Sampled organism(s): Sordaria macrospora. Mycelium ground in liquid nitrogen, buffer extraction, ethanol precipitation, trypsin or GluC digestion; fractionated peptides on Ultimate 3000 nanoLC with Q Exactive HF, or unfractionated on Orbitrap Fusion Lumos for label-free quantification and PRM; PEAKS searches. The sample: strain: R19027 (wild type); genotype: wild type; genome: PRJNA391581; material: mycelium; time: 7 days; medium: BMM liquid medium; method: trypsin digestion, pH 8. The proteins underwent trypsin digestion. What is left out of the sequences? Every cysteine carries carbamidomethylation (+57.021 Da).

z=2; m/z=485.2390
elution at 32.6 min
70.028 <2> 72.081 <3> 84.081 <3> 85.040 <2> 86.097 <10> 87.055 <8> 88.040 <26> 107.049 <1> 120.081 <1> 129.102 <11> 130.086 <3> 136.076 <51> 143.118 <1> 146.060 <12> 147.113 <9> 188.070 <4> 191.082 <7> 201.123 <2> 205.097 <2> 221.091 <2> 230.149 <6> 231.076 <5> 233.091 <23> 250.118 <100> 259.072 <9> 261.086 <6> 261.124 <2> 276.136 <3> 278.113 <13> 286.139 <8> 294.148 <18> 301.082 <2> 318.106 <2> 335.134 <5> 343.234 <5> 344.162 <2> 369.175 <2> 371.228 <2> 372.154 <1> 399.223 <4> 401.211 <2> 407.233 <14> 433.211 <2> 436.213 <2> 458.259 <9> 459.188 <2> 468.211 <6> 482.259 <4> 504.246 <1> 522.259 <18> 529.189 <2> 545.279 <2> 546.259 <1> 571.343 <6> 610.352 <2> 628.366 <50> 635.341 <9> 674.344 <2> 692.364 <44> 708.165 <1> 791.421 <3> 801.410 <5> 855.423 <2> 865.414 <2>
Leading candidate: NYGLDLM[+15.9949]K (99%)
Modified residues: oxidation on M7 | Molecular formula: C42H68N10O14S | Explained intensity: 79% | Bond coverage: 7 of 7 | Protein: T-complex protein 1 subunit alpha (SMACR_01159, A0A8S8ZE46) | Measured neutral mass: 968.463 Da
Ion assignments:
84.081: imm(K-NH3)
86.097: imm(L/I)
87.055: a1
88.040: imm(D)
129.102: y1-H2O
130.086: y1-NH3
136.076: imm(Y)
147.113: y1
221.091: internal YG
230.149: y2-CH4SO
250.118: a2
261.086: b2-NH3
276.136: y2-H2O
278.113: b2
286.139: internal GLD
294.148: y2
318.106: b3-NH3
335.134: b3
343.234: y3-CH4SO
399.223: internal GLDL
407.233: y3
458.259: y4-CH4SO
504.246: y4-H2O
522.259: y4
571.343: y5-CH4SO
628.366: y6-CH4SO
635.341: y5
692.364: y6
855.423: y7